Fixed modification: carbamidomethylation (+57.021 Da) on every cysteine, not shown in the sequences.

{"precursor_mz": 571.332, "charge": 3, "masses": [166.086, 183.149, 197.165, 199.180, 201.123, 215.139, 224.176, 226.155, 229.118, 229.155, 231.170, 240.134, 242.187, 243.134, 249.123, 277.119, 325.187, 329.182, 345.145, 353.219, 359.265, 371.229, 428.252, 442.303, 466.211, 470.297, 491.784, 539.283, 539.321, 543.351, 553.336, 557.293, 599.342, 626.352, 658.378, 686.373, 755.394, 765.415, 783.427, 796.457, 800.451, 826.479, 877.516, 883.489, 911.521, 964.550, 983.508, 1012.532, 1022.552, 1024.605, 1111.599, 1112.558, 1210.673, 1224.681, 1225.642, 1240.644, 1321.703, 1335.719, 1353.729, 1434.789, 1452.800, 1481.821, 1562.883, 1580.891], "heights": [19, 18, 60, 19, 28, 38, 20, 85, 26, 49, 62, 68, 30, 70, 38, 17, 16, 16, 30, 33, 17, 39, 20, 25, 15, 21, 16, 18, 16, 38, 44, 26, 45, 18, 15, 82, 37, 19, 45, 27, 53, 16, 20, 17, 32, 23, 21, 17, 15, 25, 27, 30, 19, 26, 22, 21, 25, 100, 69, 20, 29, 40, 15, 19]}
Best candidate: KLEVESPKIEAEKVL [99%]
Modifications: none
Calculated monoisotopic mass: 1710.9768 Da
Share of listed intensity explained: 42%
Protein match: Mitochondrial import inner membrane translocase subunit TIM50 (scpl-4, Q22647)
Position in protein: 88-102
Specificity: one end was not made by the enzyme
Ion assignments: 231.170 [y2+] | 359.265 [y3+] | 242.187 [b2+] | 371.229 [b3+] | 470.297 [b4+] | 599.342 [b5+] | 686.373 [b6+] | 783.427 [b7+] | 911.521 [b8+] | 1024.605 [b9+] | 1224.681 [b11+] | 1353.729 [b12+] | 1481.821 [b13+] | 1580.891 [b14+] | 1452.800 [y13-H2O+] | 224.176 [b2-H2O+] | 353.219 [b3-H2O+] | 765.415 [b7-H2O+] | 1335.719 [b12-H2O+] | 1562.883 [b14-H2O+] | 442.303 [a4+] | 658.378 [a6+] | 329.182 [internal-AEK] | 428.252 [internal-AEKV] | 539.321 [internal-PKIEA]

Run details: The origin of the sample is Caenorhabditis elegans. Sample conditions: strain: syp-4::ha(ie29); gfp::cosa-1(meIs8); genotype: HA-tagged SYP-4, GFP-tagged COSA-1; material: meiotic nuclei from germline; time: young adult (48 hours after L1); medium: peptone-enriched nematode growth medium with E. coli OP50; treatment: bait: anti-HA antibody (SYP-4::HA); extract: anti-HA immunoprecipitation, in-gel digestion. Enzymatic digestion was performed using chymotrypsin.